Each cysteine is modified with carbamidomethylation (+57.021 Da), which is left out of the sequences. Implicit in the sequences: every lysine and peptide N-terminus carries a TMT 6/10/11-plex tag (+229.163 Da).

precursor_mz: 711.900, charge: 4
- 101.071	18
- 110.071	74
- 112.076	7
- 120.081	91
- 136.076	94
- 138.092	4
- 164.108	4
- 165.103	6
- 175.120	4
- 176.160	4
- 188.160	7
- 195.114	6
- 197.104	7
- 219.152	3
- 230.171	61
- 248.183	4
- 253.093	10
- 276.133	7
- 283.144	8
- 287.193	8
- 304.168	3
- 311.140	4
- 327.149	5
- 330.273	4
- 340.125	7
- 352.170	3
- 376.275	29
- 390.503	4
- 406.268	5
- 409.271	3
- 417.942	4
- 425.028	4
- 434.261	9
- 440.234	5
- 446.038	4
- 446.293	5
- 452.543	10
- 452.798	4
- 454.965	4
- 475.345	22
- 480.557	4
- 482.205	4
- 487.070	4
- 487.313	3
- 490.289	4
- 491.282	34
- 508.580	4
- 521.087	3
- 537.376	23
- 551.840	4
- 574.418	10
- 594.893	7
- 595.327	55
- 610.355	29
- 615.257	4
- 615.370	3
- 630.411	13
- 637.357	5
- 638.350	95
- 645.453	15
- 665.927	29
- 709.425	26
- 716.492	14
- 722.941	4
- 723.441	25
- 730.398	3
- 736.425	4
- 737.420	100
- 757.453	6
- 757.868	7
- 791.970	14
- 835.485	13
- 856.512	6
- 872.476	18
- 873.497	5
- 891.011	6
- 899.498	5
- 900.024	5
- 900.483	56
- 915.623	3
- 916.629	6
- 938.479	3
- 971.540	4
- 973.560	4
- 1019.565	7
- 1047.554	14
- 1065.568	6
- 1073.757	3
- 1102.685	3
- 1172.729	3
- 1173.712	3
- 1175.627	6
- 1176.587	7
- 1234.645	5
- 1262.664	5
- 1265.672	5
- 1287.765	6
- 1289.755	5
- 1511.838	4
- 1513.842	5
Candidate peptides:
1) GFGFVYFQSHDAADKAAVVK: high, 99%
Modifications: only the fixed ones
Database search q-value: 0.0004
From protein: Heterogeneous nuclear ribonucleoprotein A0 (Hnrnpa0, Q9CX86)
Position in protein: 140-159
Species: Mus musculus
Order taken from the database: none
Fragment ions: 376.275 = y(1); 475.345 = y(2); 574.418 = y(3); 645.453 = y(4); 716.492 = y(5); 1073.757 = y(6); 537.376 = y(6)++; 594.893 = y(7)++; 630.411 = y(8)++; 665.927 = y(9)++; 723.441 = y(10)++; 791.970 = y(11)++; 835.485 = y(12)++; 736.425 = y(16)+++; 287.193 = b(1); 434.261 = b(2); 491.282 = b(3); 638.350 = b(4); 737.420 = b(5); 900.483 = b(6); 1047.554 = b(7); 1175.627 = b(8); 1262.664 = b(9); 757.868 = b(11)++; 891.011 = y(13)-NH3++; 406.268 = a(2); 610.355 = a(4); 709.425 = a(5); 1234.645 = a(9); 253.093 = internal HD; 276.133 = internal FQ; 283.144 = internal YF-CO; 304.168 = internal GFV; 311.140 = internal YF; 340.125 = internal SHD; 615.370 = internal AADK; 101.071 = imm(Q); 110.071 = imm(H); 120.081 = imm(F); 136.076 = imm(Y); 230.171 = intact tag

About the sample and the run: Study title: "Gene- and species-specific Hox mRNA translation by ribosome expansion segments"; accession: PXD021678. The material is from Mus musculus. Conditions of this sample: strain: C3H/10T1/2; material: cell lysate; extract: 4xS1m aptamer RNA pulldown, RNase A eluate. Digestion protease: trypsin. Spectra from LTQ Orbitrap Elite, fragmentation method HCD.